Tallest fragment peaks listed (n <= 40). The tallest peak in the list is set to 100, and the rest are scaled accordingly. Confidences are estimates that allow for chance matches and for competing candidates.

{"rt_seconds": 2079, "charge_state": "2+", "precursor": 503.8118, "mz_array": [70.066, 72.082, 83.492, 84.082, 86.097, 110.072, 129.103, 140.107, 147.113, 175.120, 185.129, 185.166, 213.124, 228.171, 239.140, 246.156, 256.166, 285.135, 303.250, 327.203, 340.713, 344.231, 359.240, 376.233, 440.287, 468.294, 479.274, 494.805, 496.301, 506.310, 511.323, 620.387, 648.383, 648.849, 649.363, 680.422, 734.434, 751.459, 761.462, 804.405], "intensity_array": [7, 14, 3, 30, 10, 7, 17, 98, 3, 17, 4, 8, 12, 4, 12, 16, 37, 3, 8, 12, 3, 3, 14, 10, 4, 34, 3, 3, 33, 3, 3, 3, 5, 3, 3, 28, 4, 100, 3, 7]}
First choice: AK[Propionyl]AK[Propionyl]HLAR
Confidence in the match: 0.90
Modified residues: propionylation on K2 and propionylation on K4 | Formula: C45H79N15O11 | Monoisotopic mass: 1005.6083 Da | Share of listed intensity explained: 63% | Bonds covered: 7 of 7 | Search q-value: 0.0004 | Protein match: MICOS complex subunit MIC19 (CHCHD3, Q9NX63) | Position in protein: 118-125 | Protein's organism: Homo sapiens | Neutral mass: 1005.609 Da | Residues the ladder does not order: none
Identified fragments: 751.459 [y(6)], 256.166 [b(2)], 468.294 [y(7)++], 496.301 [y(4)], 680.422 [y(5)], 175.120 [y(1)], 246.156 [y(2)], 359.240 [y(3)], 327.203 [b(3)], 239.140 [b(2)-NH3], 86.097 [L/I immonium], 376.233 [y(6)++], 110.072 [H immonium], 648.383 [b(5)], 734.434 [y(6)-NH3], 185.129 [internal LA], 228.171 [a(2)], 440.287 [internal K[Propionyl]AK[Propionyl]], 340.713 [y(5)++], 761.462 [b(6)], 494.805 [prec-H2O++], 506.310 [internal AK[Propionyl]HL], 479.274 [y(4)-NH3], 620.387 [a(5)], 511.323 [b(4)]

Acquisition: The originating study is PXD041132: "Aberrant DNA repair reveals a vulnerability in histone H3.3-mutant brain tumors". The sample under study is from Homo sapiens. Sample details: strain: U2OS; material: cells (histone gel bands from total extract). Protein cleavage by trypsin. Instrument: Q Exactive HF; fragmentation: HCD.